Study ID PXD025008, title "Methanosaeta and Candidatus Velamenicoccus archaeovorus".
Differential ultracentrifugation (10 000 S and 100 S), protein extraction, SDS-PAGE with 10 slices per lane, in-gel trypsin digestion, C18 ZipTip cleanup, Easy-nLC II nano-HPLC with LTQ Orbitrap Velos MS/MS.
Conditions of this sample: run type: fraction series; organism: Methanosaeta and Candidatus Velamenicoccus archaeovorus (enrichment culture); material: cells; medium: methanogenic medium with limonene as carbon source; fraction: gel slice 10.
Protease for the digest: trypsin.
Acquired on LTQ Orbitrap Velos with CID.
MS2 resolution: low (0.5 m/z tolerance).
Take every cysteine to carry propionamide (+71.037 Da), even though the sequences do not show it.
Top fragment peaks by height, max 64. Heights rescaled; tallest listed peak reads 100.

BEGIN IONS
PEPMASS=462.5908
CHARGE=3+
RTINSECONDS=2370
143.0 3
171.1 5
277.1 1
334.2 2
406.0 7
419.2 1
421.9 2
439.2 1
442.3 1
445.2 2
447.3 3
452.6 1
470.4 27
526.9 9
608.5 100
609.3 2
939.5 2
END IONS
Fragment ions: y4 (442.3), y9 (939.5), y9++ (470.4), y10++ +I (526.9), y11++ +Y (608.5), y11+++ (406.0), b2 +AV (171.1), b3 +Y (334.2), b4 +I (447.3), a2 (143.0)
Peptide matches:
  AVYIPPGVFHGTK (prob. 90%)
Modifications: none
Formula: C67H100N16O16
Error: +0.2 ppm
Bond coverage: 4 of 12
Observed mass: 1384.751 Da
Residues the ladder does not order: A1-V2, P5-F9, H10-K13